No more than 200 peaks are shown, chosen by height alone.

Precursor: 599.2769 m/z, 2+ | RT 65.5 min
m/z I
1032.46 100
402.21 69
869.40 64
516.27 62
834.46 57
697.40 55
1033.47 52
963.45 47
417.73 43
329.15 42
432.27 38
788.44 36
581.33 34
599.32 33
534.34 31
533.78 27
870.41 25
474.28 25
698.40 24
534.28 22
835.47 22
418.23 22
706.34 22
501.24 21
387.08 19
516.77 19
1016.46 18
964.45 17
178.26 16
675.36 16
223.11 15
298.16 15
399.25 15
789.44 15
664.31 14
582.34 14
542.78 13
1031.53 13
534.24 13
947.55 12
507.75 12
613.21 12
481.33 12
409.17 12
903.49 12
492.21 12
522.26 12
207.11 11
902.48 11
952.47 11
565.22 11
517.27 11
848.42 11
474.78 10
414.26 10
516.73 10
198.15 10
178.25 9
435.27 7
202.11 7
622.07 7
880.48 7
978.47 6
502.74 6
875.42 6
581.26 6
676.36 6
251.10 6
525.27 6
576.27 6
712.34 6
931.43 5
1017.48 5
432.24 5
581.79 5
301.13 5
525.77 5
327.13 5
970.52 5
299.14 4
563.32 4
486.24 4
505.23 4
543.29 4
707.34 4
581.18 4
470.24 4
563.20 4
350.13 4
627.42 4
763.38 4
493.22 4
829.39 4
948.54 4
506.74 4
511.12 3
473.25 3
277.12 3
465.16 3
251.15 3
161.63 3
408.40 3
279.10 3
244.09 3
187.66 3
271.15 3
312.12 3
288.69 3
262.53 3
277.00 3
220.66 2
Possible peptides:
  AYDDKIYYF (99%)
Modifications: none
Molecular formula: C59H76N10O17
Calculated mass: 1196.5390 Da
Explained intensity: 26%
Bonds covered: 6 of 8
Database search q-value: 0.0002
Order not shown by the fragments: A1-Y2, K5-I6
Peak labels: 207.11 -> a2; 329.15 -> y2; 350.13 -> b3; 465.16 -> b4; 492.21 -> y3; 493.22 -> y3 isotope; 516.73 -> b8++; 706.34 -> b6; 707.34 -> b6 isotope; 848.42 -> y6; 869.40 -> b7; 870.41 -> b7 isotope; 963.45 -> y7; 964.45 -> y7 isotope; 1032.46 -> b8; 1033.47 -> b8 isotope
Apparently also in the isolation window: SYIHYVFRL (2+, m/z 599.32): 251.10 -> b2; 435.27 -> y3; 501.24 -> b4; 534.34 -> y4; 664.31 -> b5; 697.40 -> y5; 763.38 -> b6; 834.46 -> y6; 947.55 -> y7

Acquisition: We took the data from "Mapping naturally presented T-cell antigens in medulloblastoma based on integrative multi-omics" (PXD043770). Taxon: Homo sapiens. Experimental condition: material: brain tumor tissue; clinical group: medulloblastoma; extract: HLA class I immunoprecipitation (W6/32). Digestion: none; peptides measured without protease treatment. Which instrument and fragmentation? Orbitrap Fusion Lumos and CID.